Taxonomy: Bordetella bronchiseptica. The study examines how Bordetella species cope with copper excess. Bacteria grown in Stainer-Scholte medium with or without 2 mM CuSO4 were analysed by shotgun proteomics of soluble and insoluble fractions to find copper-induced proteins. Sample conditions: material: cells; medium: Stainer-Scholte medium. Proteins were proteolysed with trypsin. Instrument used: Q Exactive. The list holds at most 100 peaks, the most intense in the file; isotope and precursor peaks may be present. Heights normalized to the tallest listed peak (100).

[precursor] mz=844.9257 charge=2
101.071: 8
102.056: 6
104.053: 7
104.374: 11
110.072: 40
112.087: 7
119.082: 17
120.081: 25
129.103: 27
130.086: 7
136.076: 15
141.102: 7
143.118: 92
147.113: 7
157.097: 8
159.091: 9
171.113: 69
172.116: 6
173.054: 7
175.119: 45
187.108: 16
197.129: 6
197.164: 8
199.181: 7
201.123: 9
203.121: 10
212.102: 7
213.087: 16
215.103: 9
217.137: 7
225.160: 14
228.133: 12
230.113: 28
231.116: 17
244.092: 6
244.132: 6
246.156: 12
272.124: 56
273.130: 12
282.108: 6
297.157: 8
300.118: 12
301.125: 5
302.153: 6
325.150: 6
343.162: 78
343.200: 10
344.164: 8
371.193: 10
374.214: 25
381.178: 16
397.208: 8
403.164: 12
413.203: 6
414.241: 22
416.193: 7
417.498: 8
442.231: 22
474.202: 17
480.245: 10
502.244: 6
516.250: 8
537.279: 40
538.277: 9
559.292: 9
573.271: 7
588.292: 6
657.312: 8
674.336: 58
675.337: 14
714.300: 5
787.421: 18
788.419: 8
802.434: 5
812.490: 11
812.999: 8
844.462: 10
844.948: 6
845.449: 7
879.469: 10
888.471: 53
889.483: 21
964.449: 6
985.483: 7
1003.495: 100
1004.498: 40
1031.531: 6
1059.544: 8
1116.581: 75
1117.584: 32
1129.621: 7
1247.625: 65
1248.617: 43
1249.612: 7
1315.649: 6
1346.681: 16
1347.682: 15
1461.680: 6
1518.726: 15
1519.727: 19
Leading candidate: AVGDVMIDTIHYQAR
Reliability: 0.99
Modifications: none
Monoisotopic mass: 1687.8352 Da
Precursor error: +1.0 ppm
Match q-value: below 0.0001
Protein: PF06073 family protein (L490_0143, A0ABR4RJI6)
Position in protein: 122-136
Measured neutral mass: 1687.837 Da
Interpreted peaks:
1003.495,y8
143.118,a2
343.162,b4
1116.581,y9
171.113,b2
1247.625,y10
674.336,y5
272.124,int(VGD)
888.471,y7
175.119,y1
1248.617,y10 iso1
110.072,immonium H
1004.498,y8 iso1
537.279,y4
1117.584,y9 iso1
129.103,int(VG-CO)
374.214,y3
442.231,b5
1519.727,y13 iso1
787.421,y6
231.116,int(VM)
1346.681,y11
187.108,int(DV-CO)
136.076,immonium Y
1347.682,y11 iso1
1518.726,y13
675.337,y5 iso1
403.164,int(GDVM)
246.156,y2
273.130,int(VGD) iso1
228.133,b3
203.121,int(VM-CO)
371.193,int(VGDV)
538.277,y4 iso1
215.103,int(DV)
657.312,y5-NH3
101.071,immonium Q
344.164,b4 iso1
788.419,y6 iso1
157.097,int(VG)
985.483,y8-H2O
173.054,int(GD)
104.053,immonium M
112.087,immonium R-NH3
573.271,b6
1249.612,y10 iso2
1315.649,b12
325.150,b4-H2O
172.116,b2 iso1